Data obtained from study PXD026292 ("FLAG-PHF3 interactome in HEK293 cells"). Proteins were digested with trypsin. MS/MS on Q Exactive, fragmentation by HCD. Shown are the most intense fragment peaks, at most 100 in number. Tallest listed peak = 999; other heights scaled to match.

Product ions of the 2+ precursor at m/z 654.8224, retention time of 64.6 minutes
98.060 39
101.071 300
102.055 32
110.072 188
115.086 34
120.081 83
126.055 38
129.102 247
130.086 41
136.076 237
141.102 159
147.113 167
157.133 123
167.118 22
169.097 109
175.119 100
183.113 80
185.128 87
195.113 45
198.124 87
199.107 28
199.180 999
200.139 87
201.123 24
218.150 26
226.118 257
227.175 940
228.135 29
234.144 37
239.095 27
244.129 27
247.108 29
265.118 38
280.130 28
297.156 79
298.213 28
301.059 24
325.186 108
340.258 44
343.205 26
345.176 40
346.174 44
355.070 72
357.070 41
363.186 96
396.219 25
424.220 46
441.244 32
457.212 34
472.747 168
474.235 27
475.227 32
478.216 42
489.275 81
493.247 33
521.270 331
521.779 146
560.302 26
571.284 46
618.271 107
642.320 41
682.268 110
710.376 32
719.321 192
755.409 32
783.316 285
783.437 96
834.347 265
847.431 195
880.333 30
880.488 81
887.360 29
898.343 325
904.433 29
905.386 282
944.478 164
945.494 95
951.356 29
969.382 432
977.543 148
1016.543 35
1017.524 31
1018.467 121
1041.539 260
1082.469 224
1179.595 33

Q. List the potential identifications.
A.
1. ILIAN[+0.9840]TGM[+15.9949]DTDK (confidence 0.99)

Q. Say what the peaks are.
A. y1 at 147.113, y3 at 363.186, y4 at 478.216, y6 at 682.268, y7 at 783.316, y8 at 898.343, y9 at 969.382, y10 at 1082.469, b2 at 227.175, b3 at 340.258, y1-H2O at 129.102, y1-NH3 at 130.086, y2-H2O at 244.129, y3-H2O at 345.176, y6-CH4SO at 618.271, y7-CH4SO at 719.321, y8-CH4SO at 834.347, y8-H2O at 880.333, y9-CH4SO at 905.386, y10-CH4SO at 1018.467, a2 at 199.180, int. LIA at 298.213

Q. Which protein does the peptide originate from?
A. T-complex protein 1 subunit beta (CCT2, P78371), residues 237 to 248.

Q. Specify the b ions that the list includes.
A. b2 and b3.